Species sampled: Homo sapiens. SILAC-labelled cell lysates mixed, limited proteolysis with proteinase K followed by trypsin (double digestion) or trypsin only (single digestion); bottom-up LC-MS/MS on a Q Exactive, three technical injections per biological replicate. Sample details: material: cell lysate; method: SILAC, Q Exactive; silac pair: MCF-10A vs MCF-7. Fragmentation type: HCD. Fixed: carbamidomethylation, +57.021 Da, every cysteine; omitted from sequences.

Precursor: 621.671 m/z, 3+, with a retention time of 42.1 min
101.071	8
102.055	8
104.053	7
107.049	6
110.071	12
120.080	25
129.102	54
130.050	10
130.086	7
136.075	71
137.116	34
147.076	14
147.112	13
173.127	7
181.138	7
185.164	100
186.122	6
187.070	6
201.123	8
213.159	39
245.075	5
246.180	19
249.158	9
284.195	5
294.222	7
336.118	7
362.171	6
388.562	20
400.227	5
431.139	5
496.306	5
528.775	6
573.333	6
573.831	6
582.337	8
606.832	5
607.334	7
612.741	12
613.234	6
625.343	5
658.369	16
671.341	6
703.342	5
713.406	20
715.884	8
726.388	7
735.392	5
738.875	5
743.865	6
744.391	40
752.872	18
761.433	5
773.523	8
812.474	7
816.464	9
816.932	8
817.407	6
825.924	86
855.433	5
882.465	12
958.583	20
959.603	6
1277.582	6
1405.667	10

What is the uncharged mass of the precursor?
1861.991 Da, which is the difference m/z − 1.00728 multiplied by 3.

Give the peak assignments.
147.112 -> y1 +K, 246.180 -> y2 +V, 958.583 -> y8, 658.369 -> y11++ +EEV, 715.884 -> y12++ +D, 744.391 -> y13++ +G, 825.924 -> y14++ +Y, 882.465 -> y15++ +L, 213.159 -> b2 +VL, 129.102 -> y1-H2O, 130.086 -> y1-NH3, 735.392 -> y13-H2O++, 817.407 -> y14-NH3++, 185.164 -> a2, 245.075 -> int. DE, 336.118 -> int. YGD, 431.139 -> int. GDEE, 713.406 -> int. PRSPFK, 102.055 -> imm. E, 120.080 -> imm. F, 136.075 -> imm. Y

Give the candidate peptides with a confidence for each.
VLYGDEEVPRSPFKVK, 99%

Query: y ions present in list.
y1, y2, y8, y11, y12, y13, y14 and y15.